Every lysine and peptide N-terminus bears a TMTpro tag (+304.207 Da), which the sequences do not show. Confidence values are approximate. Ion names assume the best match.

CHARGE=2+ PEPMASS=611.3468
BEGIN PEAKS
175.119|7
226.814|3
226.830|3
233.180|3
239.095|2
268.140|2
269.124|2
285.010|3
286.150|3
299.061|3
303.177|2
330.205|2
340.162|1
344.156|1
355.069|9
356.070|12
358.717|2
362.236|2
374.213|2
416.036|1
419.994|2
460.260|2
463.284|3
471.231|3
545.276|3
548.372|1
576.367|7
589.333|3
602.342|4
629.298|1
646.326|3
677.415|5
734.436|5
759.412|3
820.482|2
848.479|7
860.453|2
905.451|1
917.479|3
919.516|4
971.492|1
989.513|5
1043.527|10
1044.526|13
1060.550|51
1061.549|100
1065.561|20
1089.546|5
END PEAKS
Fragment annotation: 175.119 (y1 +R); 303.177 (y2 +Q); 374.213 (y3 +A); 545.276 (y5 +GN); 646.326 (y6 +T); 759.412 (y7 +L); 860.453 (y8 +T); 362.236 (b1 +G); 463.284 (b2 +T); 576.367 (b3 +L); 677.415 (b4 +T); 734.436 (b5 +G); 848.479 (b6 +N); 919.516 (b7 +A); 286.150 (y2-NH3); 471.231 (y4-NH3); 629.298 (y6-NH3); 548.372 (a3); 820.482 (a6); 602.342 (parent-H2O++)
Potential peptides:
1. GTLTGNAQR (99%)
Theoretical neutral mass: 1220.6798 Da
Intensity explained: 20%
Neutral mass: 1220.679 Da
Order taken from the database: none

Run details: The enzyme used for digestion was trypsin. The peptides were measured on Orbitrap Fusion Lumos.